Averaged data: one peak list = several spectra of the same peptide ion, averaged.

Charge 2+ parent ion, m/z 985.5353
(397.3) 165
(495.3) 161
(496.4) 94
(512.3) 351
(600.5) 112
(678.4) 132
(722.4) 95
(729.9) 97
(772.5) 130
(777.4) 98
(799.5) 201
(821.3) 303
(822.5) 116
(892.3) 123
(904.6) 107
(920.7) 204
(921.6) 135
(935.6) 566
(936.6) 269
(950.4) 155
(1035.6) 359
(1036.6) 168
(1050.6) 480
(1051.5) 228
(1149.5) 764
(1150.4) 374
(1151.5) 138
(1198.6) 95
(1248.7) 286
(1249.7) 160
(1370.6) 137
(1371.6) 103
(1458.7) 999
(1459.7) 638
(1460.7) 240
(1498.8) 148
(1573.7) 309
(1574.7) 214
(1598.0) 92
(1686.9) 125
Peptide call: WPIDPLVVDYGDQVIIK (confident)
Mods: none
Monoisotopic mass: 1969.0561 Da
Bonds covered: 10 of 16
Fragment annotation: {"397.3": "b3", "495.3": "b4-NH3", "512.3": "b4", "600.5": "y5", "722.4": "b6", "729.9": "y13++", "772.5": "y7", "920.7": "b8", "921.6": "b8 isotope", "935.6": "y8", "936.6": "y8 isotope", "1035.6": "b9", "1036.6": "b9 isotope", "1050.6": "y9", "1051.5": "y9 isotope", "1149.5": "y10", "1150.4": "y10 isotope", "1198.6": "b10", "1248.7": "y11", "1249.7": "y11 isotope", "1370.6": "b12", "1371.6": "b12 isotope", "1458.7": "y13", "1459.7": "y13 isotope", "1498.8": "b13", "1573.7": "y14", "1574.7": "y14 isotope", "1686.9": "y15"}

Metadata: Source species: Schizosaccharomyces pombe. Method used for fragmentation: CID. MS2 resolution: low (0.5 m/z tolerance).